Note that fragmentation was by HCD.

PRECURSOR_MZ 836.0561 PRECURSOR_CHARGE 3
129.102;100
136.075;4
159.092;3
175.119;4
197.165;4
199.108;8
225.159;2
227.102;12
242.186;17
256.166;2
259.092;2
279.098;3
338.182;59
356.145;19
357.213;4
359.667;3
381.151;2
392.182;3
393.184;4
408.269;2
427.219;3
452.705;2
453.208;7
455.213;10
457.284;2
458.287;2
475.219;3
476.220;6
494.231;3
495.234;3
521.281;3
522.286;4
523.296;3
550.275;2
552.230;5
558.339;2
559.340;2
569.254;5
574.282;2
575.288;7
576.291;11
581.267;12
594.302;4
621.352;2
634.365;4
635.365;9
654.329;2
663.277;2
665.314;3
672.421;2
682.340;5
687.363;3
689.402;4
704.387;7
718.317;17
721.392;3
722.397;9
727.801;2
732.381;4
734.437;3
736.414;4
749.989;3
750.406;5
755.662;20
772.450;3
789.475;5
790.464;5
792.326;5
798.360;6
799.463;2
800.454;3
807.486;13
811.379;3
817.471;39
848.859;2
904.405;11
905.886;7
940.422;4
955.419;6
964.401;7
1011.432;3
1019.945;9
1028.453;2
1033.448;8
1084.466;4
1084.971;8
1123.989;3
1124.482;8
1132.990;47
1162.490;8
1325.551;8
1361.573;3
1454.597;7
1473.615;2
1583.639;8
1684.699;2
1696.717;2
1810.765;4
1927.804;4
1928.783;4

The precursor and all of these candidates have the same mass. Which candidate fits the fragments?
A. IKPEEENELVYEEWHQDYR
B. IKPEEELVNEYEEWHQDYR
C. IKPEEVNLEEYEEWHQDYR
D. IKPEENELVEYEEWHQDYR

Option C, IKPEEVNLEEYEEWHQDYR. b and y ions matched to peaks: 18 for A, 20 for B, 24 for C and 20 for D.

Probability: 99%
Annotation: imm Y (136.075) | imm W (159.092) | y1 (175.119) | b2-NH3 (225.159) | b2 (242.186) | y2 (338.182) | internal-PEE (356.145) | y5(2+) (359.667) | internal-HQD (381.151) | y6(2+) (452.705) | y3 (453.208) | internal-PEEV (455.213) | internal-PEEVN (569.254) | y4 (581.267) | y9(2+) (663.277) | internal-PEEVNL (682.340) | y10(2+) (727.801) | y17(3+) (755.662) | y11(2+) (792.326) | y18(3+) (798.360) | y12(2+) (848.859) | y6 (904.405) | y13(2+) (905.886) | y14(2+) (955.419) | y15-NH3(2+) (1011.432) | y15(2+) (1019.945) | y7 (1033.448) | y16(2+) (1084.466) | y16(2+) M+1 (1084.971) | y17-H2O(2+) (1123.989) | y17-NH3(2+) (1124.482) | y17(2+) (1132.990) | y8 (1162.490) | y9 (1325.551) | y10 (1454.597) | y11 (1583.639) | y12 (1696.717) | y13 (1810.765)